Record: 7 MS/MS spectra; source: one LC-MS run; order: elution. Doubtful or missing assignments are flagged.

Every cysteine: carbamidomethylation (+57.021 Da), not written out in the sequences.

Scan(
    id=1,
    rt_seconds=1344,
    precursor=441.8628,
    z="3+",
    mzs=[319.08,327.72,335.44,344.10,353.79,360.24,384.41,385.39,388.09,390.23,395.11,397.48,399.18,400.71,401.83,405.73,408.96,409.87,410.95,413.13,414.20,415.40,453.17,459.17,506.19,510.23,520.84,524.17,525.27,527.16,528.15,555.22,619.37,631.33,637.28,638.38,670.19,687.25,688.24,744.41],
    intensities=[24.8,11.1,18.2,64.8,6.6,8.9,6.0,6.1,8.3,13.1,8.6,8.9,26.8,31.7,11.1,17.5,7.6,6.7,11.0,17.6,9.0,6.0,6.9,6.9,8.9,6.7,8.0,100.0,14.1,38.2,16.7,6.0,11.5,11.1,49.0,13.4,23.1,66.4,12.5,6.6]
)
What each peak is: 413.13 is y3 | 527.16 is y4 | 687.25 is y5 | 344.10 is y5++ | 400.71 is y6++ | 453.17 is b4 | 524.17 is b5 | 637.28 is b6 | 319.08 is b6++ | 399.18 is b7++ | 520.84 is b9++ | 395.11 is y3-H2O | 510.23 is y4-NH3 | 670.19 is y5-NH3 | 506.19 is b5-H2O | 525.27 is b5 13C | 528.15 is y4 13C | 638.38 is b6 13C | 688.24 is y5 13C
Interpretation: HVSEAICNEQH (prob. 99%)
Mods: only the fixed ones
Chemical formula: C53H82N18O20S
Precursor mass error: -0.6 ppm
Observed mass: 1322.567 Da
Stretches of unproven order: H1-E4, Q10-H11

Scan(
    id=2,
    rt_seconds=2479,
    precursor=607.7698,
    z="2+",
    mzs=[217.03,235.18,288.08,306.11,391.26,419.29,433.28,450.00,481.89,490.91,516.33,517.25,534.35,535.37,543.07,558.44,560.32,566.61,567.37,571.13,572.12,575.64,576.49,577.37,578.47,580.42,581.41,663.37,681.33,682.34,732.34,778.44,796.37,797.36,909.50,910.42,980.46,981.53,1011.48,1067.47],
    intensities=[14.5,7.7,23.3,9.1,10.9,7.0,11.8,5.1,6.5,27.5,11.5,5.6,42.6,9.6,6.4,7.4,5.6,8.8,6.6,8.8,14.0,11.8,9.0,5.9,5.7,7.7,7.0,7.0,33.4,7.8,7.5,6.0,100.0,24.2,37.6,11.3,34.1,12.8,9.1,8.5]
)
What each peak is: 433.28 is y4 | 681.33 is y6 | 796.37 is y7 | 909.50 is y8 | 980.46 is y9 | 490.91 is y9++ | 1067.47 is y10 | 235.18 is b2 | 306.11 is b3 | 419.29 is b4 | 1011.48 is b9 | 778.44 is y7-H2O | 481.89 is y9-H2O++ | 217.03 is b2-H2O | 288.08 is b3-H2O | 391.26 is a4 | 516.33 is b5-H2O or y5-H2O | 534.35 is y5 or b5 | 682.34 is y6 13C | 797.36 is y7 13C | 910.42 is y8 13C | 981.53 is y9 13C
Interpretation: FSALDM(ox)TNN(deam)GK (prob. 90%); alternatively FSALDM(ox)TN(deam)NGK (prob. 10%)
Positional isomers that this scan does not fully resolve.
Mods: oxidation on M6 and deamidation on N9
Chemical formula: C50H79N13O20S
Precursor mass error: -2.8 ppm
Observed mass: 1213.525 Da
Stretches of unproven order: M6-T7, N8-N9, G10-K11

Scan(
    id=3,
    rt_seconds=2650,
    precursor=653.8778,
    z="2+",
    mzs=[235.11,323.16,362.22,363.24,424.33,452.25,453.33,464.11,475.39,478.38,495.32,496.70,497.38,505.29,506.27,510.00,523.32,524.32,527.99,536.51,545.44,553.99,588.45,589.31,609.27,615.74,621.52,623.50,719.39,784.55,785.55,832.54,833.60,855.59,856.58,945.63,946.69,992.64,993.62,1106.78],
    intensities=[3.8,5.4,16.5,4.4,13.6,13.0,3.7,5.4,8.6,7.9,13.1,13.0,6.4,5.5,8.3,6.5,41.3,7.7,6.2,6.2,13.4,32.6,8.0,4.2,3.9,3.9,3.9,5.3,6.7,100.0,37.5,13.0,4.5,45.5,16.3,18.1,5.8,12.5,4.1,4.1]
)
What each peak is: 362.22 is y3 | 475.39 is y4 | 588.45 is y5 | 784.55 is y7 | 855.59 is y8 | 992.64 is y9 | 496.70 is y9++ | 1106.78 is y10 | 553.99 is y10++ | 452.25 is b4 | 523.32 is b5 | 719.39 is b7 | 832.54 is b8 | 945.63 is b9 | 505.29 is b5-H2O | 506.27 is b5-NH3 | 424.33 is a4 | 495.32 is a5 | 363.24 is y3 13C | 453.33 is b4 13C | 524.32 is b5 13C | 785.55 is y7 13C | 833.60 is b8 13C | 856.58 is y8 13C | 946.69 is b9 13C | 993.62 is y9 13C
Interpretation: SLNHAPVLISQK (prob. 99%)
Mods: none
Chemical formula: C58H99N17O17
Precursor mass error: +0.4 ppm
Observed mass: 1305.741 Da
Stretches of unproven order: S1-L2, P6-V7, S10-K12

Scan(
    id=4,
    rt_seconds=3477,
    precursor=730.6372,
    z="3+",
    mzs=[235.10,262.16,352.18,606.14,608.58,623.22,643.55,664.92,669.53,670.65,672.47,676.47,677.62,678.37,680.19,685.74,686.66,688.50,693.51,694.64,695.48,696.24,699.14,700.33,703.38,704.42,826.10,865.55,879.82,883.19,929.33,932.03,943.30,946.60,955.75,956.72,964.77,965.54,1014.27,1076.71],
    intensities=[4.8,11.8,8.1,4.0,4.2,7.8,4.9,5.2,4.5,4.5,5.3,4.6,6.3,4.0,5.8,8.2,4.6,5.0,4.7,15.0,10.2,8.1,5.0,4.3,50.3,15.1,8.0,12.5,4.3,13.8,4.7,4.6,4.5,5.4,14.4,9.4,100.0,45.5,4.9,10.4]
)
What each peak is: 262.16 is y2 | 606.14 is y6 | 946.60 is y10 | 826.10 is y16++ | 883.19 is y17++ | 1014.27 is y19++ | 694.64 is b12++ | 685.74 is b12-H2O++ | 235.10 is a2 | 352.18 is y7++ or b5++ | 703.38 is y7 or b5 | 964.77 is y18++ or b18++
Interpretation: YVYNYEAESSSGVPGTADSR, carrying a calcium ion in place of two protons (+37.947 Da) at an undetermined site (prob. 40%)
Observed mass: 2188.890 Da

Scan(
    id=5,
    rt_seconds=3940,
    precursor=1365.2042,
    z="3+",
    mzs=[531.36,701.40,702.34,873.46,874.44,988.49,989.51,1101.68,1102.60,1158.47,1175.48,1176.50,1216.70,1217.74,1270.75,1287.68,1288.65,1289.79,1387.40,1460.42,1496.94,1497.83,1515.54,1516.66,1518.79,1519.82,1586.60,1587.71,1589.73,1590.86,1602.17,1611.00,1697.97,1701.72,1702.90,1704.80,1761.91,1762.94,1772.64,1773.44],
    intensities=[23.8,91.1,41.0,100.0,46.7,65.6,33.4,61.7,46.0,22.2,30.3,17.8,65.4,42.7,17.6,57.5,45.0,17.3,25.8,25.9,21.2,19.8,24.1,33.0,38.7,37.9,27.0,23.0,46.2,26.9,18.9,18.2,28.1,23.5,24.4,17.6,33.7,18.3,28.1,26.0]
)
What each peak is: 531.36 is y4 | 701.40 is y6 | 873.46 is y8 | 988.49 is y9 | 1101.68 is y10 | 1216.70 is y11 | 1287.68 is y12 | 1518.79 is y14 | 1589.73 is y15 | 1704.80 is y16 | 1761.91 is y17 | 1460.42 is y28++ | 1772.64 is y33++ | 1175.48 is b9 | 1387.40 is b11 | 1515.54 is b12 | 1586.60 is b13 | 1701.72 is b14 | 1496.94 is b27++ | 1611.00 is b29++ | 1602.17 is b29-H2O++ | 702.34 is y6 13C | 874.44 is y8 13C | 989.51 is y9 13C | 1176.50 is b9 13C | 1217.74 is y11 13C | 1519.82 is y14 13C | 1587.71 is b13 13C | 1590.86 is y15 13C | 1702.90 is b14 13C | 1762.94 is y17 13C
Interpretation: CDNCPYNHNPDQADTDNN(deam)GEGDACAADIDGDGILNER (prob. 55%); alternatively CDNCPYNHNPDQADTDNNGEGDACAADIDGDGILNER via the M+1 peak (prob. 20%); alternatively CDNCPYNHNPDQADTDN(deam)NGEGDACAADIDGDGILNER (prob. 15%)
Observed mass: 4092.591 Da

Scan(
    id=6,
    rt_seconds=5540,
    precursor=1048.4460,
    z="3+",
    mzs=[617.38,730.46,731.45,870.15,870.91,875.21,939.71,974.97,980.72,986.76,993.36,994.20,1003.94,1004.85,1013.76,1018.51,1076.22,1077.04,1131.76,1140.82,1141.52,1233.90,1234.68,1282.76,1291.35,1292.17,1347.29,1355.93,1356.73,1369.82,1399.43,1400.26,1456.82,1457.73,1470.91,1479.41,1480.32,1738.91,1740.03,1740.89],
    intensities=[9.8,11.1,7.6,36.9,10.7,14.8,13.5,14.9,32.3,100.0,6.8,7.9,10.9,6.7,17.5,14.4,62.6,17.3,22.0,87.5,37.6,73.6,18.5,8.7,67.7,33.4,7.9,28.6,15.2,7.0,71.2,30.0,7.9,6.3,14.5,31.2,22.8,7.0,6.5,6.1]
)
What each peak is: 617.38 is y5 | 730.46 is y6 | 875.21 is y15++ | 939.71 is y16++ | 1003.94 is y17++ | 1076.22 is y19++ | 1233.90 is y21++ | 1291.35 is y22++ | 1355.93 is y23++ | 1399.43 is y24++ | 1479.41 is y25++ | 986.76 is y25+++ | 993.36 is b8 | 1131.76 is y20-H2O++ | 1140.82 is y20++ or y10
Interpretation: SVCSEDWESGEEFTCTVAHSDLPFPEK (prob. 90%)
Mods: only the fixed ones
Chemical formula: C135H195N33O50S2
Precursor mass error: -0.3 ppm
Observed mass: 3142.316 Da
Stretches of unproven order: S1-V2, W7-E8, S9-G10, F13-D21, P23-K27

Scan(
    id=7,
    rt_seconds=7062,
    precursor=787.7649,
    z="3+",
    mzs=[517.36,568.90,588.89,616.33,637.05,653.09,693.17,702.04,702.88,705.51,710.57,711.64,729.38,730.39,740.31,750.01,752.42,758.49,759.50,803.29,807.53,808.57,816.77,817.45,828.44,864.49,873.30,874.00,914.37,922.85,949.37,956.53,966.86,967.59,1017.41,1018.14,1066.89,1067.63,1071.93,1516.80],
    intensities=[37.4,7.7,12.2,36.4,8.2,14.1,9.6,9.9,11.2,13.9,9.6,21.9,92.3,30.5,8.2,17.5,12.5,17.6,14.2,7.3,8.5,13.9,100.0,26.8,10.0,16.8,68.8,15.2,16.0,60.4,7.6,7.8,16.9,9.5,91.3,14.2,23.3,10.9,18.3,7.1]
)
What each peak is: 517.36 is y5 | 616.33 is y6 | 729.38 is y7 | 828.44 is y8 | 956.53 is y9 | 568.90 is y16+++ | 966.86 is y18++ | 1017.41 is y19++ | 1066.89 is y20++ | 711.64 is y20+++ | 588.89 is b11++ | 702.88 is b13++ | 816.77 is b15++ | 873.30 is b16++ | 922.85 is b17++ | 807.53 is b15-H2O++ | 1071.93 is b20++ or y10 | 730.39 is y7 13C
Interpretation: DIVTNNGVIHLIDQVLVPDSAK via the M+1 peak (prob. 45%); alternatively DIVTNN(deam)GVIHLIDQVLVPDSAK (prob. 35%); alternatively DIVTN(deam)NGVIHLIDQVLVPDSAK (prob. 10%)
Observed mass: 2360.273 Da (M+1 peak)

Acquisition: The digest was prepared with trypsin. Which instrument and fragmentation? LTQ Orbitrap Velos and CID. Fragment tolerance: 0.5 m/z.